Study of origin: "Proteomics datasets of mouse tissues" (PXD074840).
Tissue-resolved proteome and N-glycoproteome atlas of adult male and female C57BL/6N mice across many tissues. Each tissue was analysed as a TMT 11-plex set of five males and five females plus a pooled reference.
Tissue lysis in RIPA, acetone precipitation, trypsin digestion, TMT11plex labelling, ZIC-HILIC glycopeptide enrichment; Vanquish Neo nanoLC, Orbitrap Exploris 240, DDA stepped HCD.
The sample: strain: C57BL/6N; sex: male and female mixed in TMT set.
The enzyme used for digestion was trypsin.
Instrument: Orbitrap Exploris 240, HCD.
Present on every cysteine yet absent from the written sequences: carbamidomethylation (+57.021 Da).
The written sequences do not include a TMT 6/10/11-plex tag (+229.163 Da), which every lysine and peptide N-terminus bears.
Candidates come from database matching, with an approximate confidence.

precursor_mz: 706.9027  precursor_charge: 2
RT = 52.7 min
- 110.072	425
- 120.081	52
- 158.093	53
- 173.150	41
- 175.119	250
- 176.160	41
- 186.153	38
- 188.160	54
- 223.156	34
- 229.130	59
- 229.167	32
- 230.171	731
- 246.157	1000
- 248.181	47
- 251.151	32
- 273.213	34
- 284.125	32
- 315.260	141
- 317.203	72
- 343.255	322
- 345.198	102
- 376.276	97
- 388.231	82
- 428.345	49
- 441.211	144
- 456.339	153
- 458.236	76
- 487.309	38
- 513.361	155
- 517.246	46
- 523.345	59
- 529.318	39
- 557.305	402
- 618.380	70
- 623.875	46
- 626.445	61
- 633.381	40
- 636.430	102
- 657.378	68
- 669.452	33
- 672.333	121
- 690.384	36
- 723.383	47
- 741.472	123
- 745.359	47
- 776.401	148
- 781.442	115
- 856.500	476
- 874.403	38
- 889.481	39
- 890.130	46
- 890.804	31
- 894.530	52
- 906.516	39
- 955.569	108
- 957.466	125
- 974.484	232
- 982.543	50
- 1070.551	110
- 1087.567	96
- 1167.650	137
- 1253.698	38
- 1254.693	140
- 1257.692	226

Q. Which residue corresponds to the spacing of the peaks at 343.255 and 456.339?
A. A difference of 113.084 is observed; it matches leucine or isoleucine (L/I), residue mass 113.084.

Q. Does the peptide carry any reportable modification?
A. None.

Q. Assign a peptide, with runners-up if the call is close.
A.
1. LIGIDDVPDAR (prob. 99%)

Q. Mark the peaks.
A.
  158.093 y(1)-NH3
  175.119 y(1)
  229.130 y(2)-NH3
  230.171 cleaved tag
  246.157 y(2)
  284.125 int PDA
  315.260 a(1)
  343.255 b(1)
  428.345 a(2)
  441.211 y(4)-NH3
  456.339 b(2)
  458.236 y(4)
  513.361 b(3)
  557.305 y(5)
  626.445 b(4)
  672.333 y(6)
  741.472 b(5)
  856.500 b(6)
  955.569 b(7)
  957.466 y(9)
  1070.551 y(10)
  1167.650 b(9)

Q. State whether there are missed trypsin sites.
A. Zero.

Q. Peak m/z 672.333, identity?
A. Peak m/z 672.333 -> y(6): the last 6 residues (DVPDAR), charge 1+.

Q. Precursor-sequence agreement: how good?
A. Referenced to the computed m/z of 706.9010, the error is +2.4 ppm.

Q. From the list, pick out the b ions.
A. b1, b2, b3, b4, b5, b6, b7 and b9.